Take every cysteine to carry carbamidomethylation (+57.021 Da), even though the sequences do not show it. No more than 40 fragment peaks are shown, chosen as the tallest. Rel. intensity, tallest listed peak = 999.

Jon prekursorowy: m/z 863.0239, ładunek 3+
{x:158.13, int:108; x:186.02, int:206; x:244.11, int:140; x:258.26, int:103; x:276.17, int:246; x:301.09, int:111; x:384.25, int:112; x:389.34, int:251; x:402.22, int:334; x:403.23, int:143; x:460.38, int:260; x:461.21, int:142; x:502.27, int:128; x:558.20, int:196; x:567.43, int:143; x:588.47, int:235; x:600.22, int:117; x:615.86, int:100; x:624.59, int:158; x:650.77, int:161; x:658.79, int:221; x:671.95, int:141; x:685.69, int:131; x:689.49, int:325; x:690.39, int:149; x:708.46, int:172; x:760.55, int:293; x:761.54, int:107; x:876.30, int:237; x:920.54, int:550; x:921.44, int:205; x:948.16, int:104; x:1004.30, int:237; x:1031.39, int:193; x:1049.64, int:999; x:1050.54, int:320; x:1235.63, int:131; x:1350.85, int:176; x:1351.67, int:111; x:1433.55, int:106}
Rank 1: not identified
Neutral mass: 2586.050 Da

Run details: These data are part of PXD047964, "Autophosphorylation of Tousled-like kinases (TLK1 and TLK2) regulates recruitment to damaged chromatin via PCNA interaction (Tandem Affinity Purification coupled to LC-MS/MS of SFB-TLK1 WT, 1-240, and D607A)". This one is from Homo sapiens. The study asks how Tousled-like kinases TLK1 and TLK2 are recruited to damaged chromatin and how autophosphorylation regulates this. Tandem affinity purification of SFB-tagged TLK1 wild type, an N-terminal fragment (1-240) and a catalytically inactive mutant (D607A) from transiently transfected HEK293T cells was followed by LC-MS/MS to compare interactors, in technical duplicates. Recorded for this sample: strain: HEK293T; material: cells; treatment: tandem affinity purification with SFB-TLK1 bait; extract: streptavidin and S-protein affinity purified complexes. Cleaved with trypsin. For these measurements the instrument was Orbitrap Fusion Lumos. Fragment masses are of low resolution, good to about 0.5 m/z.